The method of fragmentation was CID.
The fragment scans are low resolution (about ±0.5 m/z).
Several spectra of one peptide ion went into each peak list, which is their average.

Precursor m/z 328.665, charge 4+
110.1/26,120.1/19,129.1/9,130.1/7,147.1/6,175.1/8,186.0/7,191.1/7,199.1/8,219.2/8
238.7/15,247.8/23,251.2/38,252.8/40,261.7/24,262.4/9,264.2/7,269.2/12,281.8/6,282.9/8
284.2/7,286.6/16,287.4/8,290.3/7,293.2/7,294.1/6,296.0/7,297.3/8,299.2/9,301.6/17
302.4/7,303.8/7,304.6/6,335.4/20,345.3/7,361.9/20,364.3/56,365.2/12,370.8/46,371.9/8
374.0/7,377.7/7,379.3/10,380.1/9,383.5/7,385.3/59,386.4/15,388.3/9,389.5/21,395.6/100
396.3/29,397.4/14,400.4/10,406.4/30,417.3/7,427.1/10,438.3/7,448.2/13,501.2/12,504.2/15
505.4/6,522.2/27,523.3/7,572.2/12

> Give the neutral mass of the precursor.
1310.631 Da. Working: subtract the proton mass 1.00728 from the m/z, then multiply by 4.

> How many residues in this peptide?
11 residues.

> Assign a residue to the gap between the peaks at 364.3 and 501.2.
The separation is 136.9, consistent with histidine (H) at residue mass 137.1.

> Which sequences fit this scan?
RLDHFAAHGC[+57.0215]K
Reliability: 99%
Competing matches: n/a

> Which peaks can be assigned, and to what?
110.1 (immonium H), 120.1 (immonium F), 129.1 (a1 or y1-H2O), 147.1 (y1), 251.2 (y4++), 261.7 (b4++), 286.6 (y5++), 335.4 (b5++), 364.3 (y3), 365.2 (y3 M+1), 370.8 (b6++), 385.3 (b3), 386.4 (b3 M+1), 395.6 (y7++), 406.4 (b7++), 501.2 (y4), 504.2 (b4-H2O), 505.4 (b4-H2O M+1), 522.2 (b4 or y9++), 572.2 (y5)

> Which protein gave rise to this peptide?
Uronate isomerase (uxaC, P0A8G3), residues 225 to 235.

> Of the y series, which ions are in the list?
y1, y3, y4, y5 and y7.

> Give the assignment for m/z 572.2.
m/z 572.2 is assigned as y5, that is, the last 5 residues (AHGCK), charge 1+.

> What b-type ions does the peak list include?
b3, b4, b5, b6 and b7.